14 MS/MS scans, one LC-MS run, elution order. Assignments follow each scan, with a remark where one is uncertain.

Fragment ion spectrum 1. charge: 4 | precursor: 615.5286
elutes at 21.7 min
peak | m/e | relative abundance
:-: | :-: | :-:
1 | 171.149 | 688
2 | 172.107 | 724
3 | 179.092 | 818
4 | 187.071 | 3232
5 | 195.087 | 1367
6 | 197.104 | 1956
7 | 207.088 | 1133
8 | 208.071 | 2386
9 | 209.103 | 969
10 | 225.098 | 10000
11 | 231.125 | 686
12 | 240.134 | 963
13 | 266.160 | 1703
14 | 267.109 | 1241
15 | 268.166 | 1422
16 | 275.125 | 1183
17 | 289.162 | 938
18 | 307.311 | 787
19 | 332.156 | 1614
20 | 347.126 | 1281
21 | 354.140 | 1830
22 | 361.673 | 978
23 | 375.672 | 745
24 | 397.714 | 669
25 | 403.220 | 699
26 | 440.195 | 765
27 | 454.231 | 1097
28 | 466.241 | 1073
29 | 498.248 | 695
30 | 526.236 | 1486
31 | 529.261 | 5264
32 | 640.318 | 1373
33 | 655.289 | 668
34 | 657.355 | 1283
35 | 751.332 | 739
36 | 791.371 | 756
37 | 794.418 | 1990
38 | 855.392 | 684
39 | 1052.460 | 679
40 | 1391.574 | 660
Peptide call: SHEKMHEGDEGPGHHHKPGLGEG
Probability: 0.99
Could also be: none
Share of listed intensity explained: 71%; Bond coverage: 11 of 22
Annotation: 529.261 = y6, 657.355 = y7, 794.418 = y8, 397.714 = y8^2, 466.241 = y9^2, 640.318 = y13^2, 855.392 = y17^2, 791.371 = y22^3, 225.098 = b2, 354.140 = b3, 375.672 = b6^2, 440.195 = b7^2, 1391.574 = b13, 187.071 = y2-18, 207.088 = b2-18, 197.104 = a2, 195.087 = internal-GH, 266.160 = internal-HK, 267.109 = internal-HE, 268.166 = internal-PGL, 275.125 = internal-HH, 403.220 = internal-HHK, 454.231 = internal-PGLGE

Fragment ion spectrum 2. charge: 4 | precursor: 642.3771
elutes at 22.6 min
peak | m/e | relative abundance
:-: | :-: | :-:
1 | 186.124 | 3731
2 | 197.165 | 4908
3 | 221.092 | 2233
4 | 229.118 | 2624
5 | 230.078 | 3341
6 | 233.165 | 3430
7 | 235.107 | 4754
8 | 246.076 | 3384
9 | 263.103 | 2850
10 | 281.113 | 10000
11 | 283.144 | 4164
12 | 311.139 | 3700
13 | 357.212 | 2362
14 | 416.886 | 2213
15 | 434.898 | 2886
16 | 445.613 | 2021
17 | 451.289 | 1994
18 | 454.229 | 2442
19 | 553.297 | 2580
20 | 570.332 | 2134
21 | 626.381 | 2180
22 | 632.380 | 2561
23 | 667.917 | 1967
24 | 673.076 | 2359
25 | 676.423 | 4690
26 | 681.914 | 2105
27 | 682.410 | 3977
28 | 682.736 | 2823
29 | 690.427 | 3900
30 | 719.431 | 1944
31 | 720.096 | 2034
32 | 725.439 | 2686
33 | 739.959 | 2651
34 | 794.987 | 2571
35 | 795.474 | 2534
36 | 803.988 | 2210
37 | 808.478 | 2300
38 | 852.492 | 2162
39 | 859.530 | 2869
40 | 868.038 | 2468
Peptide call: KIDNVKKARVQVVAGKKYFIDF
Probability: 0.90
Could also be: none
Share of listed intensity explained: 37%; Bond coverage: 6 of 21
Annotation: 281.113 = y2, 357.212 = b3, 690.427 = b12^2, 739.959 = b13^2, 803.988 = b15^2, 868.038 = b16^2, 263.103 = y2-18, 454.229 = b4-17, 553.297 = b5-17, 632.380 = b11-17^2, 681.914 = b12-17^2, 794.987 = b15-18^2, 795.474 = b15-17^2, 859.530 = b16-17^2

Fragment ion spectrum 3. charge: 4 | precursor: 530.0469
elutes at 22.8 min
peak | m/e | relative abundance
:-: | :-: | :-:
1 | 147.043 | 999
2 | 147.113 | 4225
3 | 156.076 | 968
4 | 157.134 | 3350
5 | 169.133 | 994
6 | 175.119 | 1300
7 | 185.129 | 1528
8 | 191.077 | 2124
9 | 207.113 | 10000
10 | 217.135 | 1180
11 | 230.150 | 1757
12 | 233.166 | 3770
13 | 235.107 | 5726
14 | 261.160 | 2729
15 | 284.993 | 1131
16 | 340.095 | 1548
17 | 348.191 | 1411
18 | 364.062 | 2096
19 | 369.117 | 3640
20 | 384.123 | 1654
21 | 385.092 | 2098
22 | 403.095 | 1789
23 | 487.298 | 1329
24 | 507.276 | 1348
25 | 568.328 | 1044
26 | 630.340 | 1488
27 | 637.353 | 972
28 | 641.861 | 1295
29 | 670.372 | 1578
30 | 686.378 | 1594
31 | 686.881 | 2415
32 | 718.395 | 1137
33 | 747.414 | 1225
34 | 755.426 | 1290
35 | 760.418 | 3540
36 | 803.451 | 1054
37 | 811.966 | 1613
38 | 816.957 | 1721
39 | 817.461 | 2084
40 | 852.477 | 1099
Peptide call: YAIFLTKKFSRHHGPTIT
Probability: 0.60
Could also be: none
Annotation: 755.426 = y13^2, 811.966 = y14^2, 235.107 = b2, 348.191 = b3, 803.451 = y14-17^2, 207.113 = a2

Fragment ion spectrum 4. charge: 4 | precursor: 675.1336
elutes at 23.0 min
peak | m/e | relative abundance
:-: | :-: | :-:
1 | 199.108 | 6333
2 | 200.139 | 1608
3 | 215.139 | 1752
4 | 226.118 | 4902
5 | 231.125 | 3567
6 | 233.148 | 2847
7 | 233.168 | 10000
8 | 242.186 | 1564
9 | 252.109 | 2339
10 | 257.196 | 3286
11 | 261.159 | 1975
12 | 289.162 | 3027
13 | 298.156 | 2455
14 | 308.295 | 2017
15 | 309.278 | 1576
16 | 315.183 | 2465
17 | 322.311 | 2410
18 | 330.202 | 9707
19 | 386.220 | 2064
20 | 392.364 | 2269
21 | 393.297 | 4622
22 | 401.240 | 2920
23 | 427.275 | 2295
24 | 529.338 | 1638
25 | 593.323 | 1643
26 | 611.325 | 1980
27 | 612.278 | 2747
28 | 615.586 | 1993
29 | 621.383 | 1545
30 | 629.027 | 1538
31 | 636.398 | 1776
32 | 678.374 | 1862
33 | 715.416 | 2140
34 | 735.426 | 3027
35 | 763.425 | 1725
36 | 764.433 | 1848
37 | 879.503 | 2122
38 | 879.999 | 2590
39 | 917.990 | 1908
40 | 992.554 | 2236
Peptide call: FLKKHNLNPARKYFPQWKAPTL
Probability: 0.90
Could also be: none
Share of listed intensity explained: 39%; Bond coverage: 7 of 21
Annotation: 233.148 = y2, 330.202 = y3, 401.240 = y4, 529.338 = y5, 715.416 = y6, 261.159 = b2, 879.503 = b14^2, 215.139 = y2-18, 636.398 = b5-18, 233.168 = a2, 386.220 = internal-WKA, 763.425 = internal-PARKYF, 879.999 = b14^2 isotope

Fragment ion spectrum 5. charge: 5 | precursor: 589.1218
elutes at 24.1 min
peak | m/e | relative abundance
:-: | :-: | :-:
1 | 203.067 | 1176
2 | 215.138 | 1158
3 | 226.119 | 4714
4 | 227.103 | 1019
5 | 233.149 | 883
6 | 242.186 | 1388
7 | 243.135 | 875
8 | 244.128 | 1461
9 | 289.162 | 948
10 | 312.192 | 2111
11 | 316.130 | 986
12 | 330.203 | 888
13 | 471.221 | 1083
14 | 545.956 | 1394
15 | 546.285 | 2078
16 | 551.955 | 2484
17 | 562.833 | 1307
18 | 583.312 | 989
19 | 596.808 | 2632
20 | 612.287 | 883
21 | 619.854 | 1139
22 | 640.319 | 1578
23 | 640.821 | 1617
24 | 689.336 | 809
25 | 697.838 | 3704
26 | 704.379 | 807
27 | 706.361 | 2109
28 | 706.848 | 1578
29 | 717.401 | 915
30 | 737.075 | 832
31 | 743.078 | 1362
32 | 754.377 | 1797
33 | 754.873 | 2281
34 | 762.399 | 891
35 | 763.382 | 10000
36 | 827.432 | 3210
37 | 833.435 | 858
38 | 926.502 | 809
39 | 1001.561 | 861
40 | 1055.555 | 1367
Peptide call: KDFLKKHNLNPARKYFPQWEAPTL
Probability: 0.60
Could also be: none
Annotation: 233.149 = y2, 330.203 = y3, 244.128 = b2, 562.833 = b9^2, 619.854 = b10^2, 215.138 = y2-18, 312.192 = y3-18, 226.119 = b2-18, 227.103 = b2-17

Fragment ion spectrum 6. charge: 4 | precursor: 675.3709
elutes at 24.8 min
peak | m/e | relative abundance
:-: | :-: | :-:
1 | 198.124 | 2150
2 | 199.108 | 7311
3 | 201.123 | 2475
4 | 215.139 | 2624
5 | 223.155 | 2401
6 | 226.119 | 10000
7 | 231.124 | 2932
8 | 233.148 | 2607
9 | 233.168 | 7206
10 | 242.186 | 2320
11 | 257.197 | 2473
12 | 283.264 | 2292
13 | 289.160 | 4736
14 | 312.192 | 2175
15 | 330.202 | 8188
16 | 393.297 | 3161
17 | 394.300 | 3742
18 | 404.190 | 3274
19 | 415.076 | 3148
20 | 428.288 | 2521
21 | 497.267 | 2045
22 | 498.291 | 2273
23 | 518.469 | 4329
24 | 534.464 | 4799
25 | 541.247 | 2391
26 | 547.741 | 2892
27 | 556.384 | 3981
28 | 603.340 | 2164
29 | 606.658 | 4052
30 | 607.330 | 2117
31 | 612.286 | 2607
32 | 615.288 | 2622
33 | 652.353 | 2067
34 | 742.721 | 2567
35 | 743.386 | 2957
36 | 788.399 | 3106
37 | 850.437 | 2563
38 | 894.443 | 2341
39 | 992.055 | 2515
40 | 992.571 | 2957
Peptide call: FLKKHNLNPARKYFPQWEAPTL
Probability: 0.60
Could also be: none
Annotation: 233.148 = y2, 330.202 = y3, 498.291 = b8^2, 992.055 = b16^2, 215.139 = y2-18, 312.192 = y3-18

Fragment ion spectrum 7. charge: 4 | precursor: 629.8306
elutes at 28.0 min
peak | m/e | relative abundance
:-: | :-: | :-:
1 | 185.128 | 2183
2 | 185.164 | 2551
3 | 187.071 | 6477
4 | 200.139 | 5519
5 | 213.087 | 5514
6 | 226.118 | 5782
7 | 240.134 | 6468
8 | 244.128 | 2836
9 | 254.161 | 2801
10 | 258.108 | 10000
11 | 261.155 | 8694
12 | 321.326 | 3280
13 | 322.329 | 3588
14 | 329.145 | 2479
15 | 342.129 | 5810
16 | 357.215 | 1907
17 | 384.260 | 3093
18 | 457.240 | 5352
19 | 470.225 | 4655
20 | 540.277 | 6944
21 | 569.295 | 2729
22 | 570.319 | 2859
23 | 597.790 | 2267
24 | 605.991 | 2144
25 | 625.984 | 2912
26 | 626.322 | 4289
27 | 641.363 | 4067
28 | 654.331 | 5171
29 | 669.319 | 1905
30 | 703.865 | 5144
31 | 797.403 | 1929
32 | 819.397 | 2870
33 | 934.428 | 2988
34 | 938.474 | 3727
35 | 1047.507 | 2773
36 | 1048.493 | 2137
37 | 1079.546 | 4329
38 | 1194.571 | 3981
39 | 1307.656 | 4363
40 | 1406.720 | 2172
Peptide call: LAKADAAPDEKVLDSGFREIENK
Probability: 0.90
Could also be: none
Share of listed intensity explained: 75%; Bond coverage: 9 of 22
Annotation: 261.155 = y2, 1079.546 = y9, 540.277 = y9^2, 1194.571 = y10, 597.790 = y10^2, 1307.656 = y11, 654.331 = y11^2, 1406.720 = y12, 703.865 = y12^2, 938.474 = y16^2, 625.984 = y16^3, 185.128 = b2, 384.260 = b4, 570.319 = b6, 641.363 = b7, 244.128 = y2-17, 187.071 = internal-AD, 200.139 = internal-AK, 213.087 = internal-PD, 240.134 = internal-AAP, 258.108 = internal-ADA, 329.145 = internal-ADAA, 342.129 = internal-PDE, 357.215 = internal-EKV, 470.225 = internal-PDEK, 569.295 = internal-PDEKV, 626.322 = y16^3 isotope

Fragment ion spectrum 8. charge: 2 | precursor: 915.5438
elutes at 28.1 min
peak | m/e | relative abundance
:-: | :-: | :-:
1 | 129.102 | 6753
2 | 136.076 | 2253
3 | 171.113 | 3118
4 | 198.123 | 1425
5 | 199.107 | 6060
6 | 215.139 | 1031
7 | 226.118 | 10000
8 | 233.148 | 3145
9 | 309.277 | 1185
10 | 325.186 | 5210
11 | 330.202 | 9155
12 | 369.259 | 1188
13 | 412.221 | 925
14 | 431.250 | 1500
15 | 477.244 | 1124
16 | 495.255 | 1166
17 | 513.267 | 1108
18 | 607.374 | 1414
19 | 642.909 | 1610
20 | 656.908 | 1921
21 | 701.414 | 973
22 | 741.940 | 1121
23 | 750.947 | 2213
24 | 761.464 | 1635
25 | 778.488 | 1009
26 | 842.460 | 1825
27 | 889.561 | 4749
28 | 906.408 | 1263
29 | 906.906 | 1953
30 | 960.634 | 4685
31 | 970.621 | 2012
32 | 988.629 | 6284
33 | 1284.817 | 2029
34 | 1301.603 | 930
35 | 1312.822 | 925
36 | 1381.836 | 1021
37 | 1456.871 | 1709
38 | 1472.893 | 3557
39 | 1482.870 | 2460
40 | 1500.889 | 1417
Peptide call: LVRYTKKVPQVSTPTL
Probability: 0.99
Could also be: none
Share of listed intensity explained: 78%; Bond coverage: 9 of 15
Annotation: 233.148 = y2, 330.202 = y3, 431.250 = y4, 842.460 = y8, 369.259 = b3, 761.464 = b6, 889.561 = b7, 988.629 = b8, 607.374 = b10^2, 656.908 = b11^2, 1500.889 = b13, 750.947 = b13^2, 215.139 = y2-18, 970.621 = b8-18, 1381.836 = b12-18, 1482.870 = b13-18, 741.940 = b13-18^2, 960.634 = a8, 1472.893 = a13, 171.113 = internal-TP-28, 198.123 = internal-PQ-28, 199.107 = internal-TP, 226.118 = internal-PQ, 325.186 = internal-VPQ, 412.221 = internal-PQVS, 513.267 = internal-PQVST, 136.076 = imm Y

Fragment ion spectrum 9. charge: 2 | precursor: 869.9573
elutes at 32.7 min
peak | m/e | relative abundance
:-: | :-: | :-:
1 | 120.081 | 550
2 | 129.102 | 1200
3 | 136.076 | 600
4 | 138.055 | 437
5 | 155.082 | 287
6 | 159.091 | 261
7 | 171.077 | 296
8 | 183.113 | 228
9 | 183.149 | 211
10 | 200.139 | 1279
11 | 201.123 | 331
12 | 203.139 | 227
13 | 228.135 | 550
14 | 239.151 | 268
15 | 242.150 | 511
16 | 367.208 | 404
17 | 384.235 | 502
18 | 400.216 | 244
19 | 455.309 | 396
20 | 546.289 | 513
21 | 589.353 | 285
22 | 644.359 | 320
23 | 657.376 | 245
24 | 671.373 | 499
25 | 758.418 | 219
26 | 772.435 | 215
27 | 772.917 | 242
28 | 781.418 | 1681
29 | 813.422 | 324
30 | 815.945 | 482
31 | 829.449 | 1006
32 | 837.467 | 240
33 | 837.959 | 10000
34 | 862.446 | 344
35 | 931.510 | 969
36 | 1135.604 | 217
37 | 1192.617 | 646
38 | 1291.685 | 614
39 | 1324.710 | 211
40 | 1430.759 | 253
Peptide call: NIRVGGTGM(+15.99)FTVRMAL
Probability: 0.90
Could also be: none
Share of listed intensity explained: 54%; Bond coverage: 5 of 15
Annotation: 203.139 = y2, 589.353 = y5, 837.467 = y7, 228.135 = b2, 384.235 = b3, 1192.617 = y12-64, 1291.685 = y13-64, 367.208 = b3-17, 200.139 = a2, 837.959 = prec-64^2, 120.081 = imm F

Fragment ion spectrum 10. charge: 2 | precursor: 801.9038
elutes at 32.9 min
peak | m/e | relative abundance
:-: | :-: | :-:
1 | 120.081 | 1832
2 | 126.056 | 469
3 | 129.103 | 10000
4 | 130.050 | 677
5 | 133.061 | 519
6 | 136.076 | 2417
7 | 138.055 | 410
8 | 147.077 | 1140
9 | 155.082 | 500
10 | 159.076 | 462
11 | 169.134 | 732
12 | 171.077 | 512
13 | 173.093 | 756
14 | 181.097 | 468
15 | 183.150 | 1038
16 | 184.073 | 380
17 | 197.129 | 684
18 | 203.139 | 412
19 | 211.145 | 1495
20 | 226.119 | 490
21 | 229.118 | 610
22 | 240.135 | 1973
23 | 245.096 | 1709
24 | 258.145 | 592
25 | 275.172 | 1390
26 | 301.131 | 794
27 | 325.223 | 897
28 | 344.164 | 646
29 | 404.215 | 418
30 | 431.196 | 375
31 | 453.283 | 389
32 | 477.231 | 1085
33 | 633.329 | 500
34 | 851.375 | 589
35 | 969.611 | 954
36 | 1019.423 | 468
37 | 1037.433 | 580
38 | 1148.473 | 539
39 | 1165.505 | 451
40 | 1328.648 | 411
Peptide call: IPVKQADSGSSEEKQ
Probability: 0.99
Could also be: none
Share of listed intensity explained: 26%; Bond coverage: 7 of 14
Annotation: 147.077 = y1, 275.172 = y2, 404.215 = y3, 851.375 = y8, 1037.433 = y10, 1165.505 = y11, 211.145 = b2, 130.050 = y1-17, 258.145 = y2-17, 1019.423 = y10-18, 1148.473 = y11-17, 183.150 = a2, 325.223 = internal-PVK, 453.283 = internal-PVKQ

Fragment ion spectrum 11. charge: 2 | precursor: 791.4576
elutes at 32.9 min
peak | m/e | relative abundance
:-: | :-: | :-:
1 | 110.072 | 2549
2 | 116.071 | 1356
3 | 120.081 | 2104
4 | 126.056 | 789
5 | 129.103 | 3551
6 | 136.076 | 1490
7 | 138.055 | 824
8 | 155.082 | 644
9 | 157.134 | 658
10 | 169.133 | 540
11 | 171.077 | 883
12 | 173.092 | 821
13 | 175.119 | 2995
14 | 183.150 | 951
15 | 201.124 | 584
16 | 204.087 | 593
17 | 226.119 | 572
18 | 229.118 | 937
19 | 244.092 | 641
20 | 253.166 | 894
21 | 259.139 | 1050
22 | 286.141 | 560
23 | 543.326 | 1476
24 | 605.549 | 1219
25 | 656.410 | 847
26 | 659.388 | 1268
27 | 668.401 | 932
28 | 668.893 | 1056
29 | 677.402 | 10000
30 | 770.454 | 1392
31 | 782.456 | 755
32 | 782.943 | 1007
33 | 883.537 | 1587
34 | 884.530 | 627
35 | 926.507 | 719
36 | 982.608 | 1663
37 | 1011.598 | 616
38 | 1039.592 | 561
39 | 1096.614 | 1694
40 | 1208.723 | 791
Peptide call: IDQSRVLNLGPITR
Probability: 0.99
Could also be: none
Share of listed intensity explained: 59%; Bond coverage: 8 of 13
Annotation: 175.119 = y1, 543.326 = y5, 656.410 = y6, 770.454 = y7, 883.537 = y8, 982.608 = y9, 677.402 = y12^2, 229.118 = b2, 926.507 = b8, 1039.592 = b9, 1096.614 = b10, 259.139 = y2-17, 1208.723 = y11-17, 668.401 = y12-18^2, 668.893 = y12-17^2, 201.124 = a2, 1011.598 = a9, 782.456 = prec-18^2, 782.943 = prec-17^2, 155.082 = internal-GP, 244.092 = internal-DQ

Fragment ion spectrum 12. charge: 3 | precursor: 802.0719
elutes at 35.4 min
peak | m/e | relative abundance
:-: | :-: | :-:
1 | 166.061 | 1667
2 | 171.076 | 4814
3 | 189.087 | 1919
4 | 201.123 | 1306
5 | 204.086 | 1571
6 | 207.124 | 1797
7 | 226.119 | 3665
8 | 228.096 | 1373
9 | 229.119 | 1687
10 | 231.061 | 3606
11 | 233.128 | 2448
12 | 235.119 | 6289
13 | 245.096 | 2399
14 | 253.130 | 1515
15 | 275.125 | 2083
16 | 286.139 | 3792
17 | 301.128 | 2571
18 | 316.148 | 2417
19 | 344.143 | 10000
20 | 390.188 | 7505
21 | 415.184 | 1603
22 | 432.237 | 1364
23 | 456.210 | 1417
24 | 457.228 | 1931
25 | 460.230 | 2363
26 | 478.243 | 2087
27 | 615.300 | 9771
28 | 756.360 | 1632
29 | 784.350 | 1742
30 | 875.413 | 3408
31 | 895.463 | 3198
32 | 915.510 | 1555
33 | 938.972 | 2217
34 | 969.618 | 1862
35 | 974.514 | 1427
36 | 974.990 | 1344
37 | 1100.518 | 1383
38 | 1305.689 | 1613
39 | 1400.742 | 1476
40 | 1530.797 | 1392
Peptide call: DDILASPPRLPEPQPYPGAPHH
Probability: 0.90
Could also be: none
Share of listed intensity explained: 59%; Bond coverage: 9 of 21
Annotation: 390.188 = y3, 875.413 = y8, 1100.518 = y10, 938.972 = y17^2, 231.061 = b2, 344.143 = b3, 457.228 = b4, 615.300 = b6, 895.463 = b16^2, 275.125 = y2-18, 316.148 = a3, 201.123 = internal-DI-28, 207.124 = internal-PH-28, 226.119 = internal-PQ, 229.119 = internal-DI, 235.119 = internal-PH, 460.230 = internal-PGAPH

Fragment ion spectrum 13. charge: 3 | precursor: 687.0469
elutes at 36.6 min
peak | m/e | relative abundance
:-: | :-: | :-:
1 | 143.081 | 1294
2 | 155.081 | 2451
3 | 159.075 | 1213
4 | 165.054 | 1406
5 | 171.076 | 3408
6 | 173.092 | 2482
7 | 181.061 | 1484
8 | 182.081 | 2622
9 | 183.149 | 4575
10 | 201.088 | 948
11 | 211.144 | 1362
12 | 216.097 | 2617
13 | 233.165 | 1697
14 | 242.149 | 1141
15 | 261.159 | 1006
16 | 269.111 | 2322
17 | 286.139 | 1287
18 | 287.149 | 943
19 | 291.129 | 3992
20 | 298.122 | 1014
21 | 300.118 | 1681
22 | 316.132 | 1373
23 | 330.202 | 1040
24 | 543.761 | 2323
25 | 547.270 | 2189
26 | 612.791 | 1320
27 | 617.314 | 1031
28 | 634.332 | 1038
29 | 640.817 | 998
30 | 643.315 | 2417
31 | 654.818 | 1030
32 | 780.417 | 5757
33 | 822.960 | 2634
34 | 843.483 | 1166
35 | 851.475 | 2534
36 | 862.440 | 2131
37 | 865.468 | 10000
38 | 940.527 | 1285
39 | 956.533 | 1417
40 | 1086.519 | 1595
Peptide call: FRSGSVIDQSRVLNLGPIT
Probability: 0.90
Could also be: none
Share of listed intensity explained: 28%; Bond coverage: 6 of 18
Annotation: 330.202 = y3, 956.533 = y18^2, 634.332 = b6, 862.440 = b8, 617.314 = b11^2, 780.417 = b14^2, 865.468 = b16^2, 287.149 = b2-17

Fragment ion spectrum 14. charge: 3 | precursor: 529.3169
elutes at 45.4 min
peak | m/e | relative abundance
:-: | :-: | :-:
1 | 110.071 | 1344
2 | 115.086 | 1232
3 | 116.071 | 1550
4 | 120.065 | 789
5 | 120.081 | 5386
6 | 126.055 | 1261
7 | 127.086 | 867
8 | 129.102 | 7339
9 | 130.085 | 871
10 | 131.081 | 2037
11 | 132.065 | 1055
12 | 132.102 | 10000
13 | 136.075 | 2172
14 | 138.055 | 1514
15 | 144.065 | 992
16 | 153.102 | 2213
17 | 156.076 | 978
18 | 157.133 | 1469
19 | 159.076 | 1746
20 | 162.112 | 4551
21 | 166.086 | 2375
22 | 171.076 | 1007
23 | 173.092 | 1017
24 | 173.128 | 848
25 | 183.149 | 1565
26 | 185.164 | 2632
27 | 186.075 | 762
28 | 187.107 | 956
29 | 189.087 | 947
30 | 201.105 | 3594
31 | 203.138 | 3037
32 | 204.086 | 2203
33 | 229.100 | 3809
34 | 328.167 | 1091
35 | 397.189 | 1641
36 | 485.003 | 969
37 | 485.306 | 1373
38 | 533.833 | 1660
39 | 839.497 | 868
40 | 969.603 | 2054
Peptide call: KVSLKTALQPMVSAL
Probability: 0.90
Could also be: none
Share of listed intensity explained: 23%; Bond coverage: 4 of 14
Annotation: 132.102 = y1, 203.138 = y2, 969.603 = b9, 485.306 = b9^2, 533.833 = b10^2, 328.167 = internal-PMV

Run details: The sample derives from Homo sapiens. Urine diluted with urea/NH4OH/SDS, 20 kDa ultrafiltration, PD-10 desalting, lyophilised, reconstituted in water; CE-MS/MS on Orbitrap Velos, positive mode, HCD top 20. Recorded for this sample: material: urine; method: CE-MS/MS, Orbitrap Velos, positive mode, HCD. No protease was used to prepare these peptides.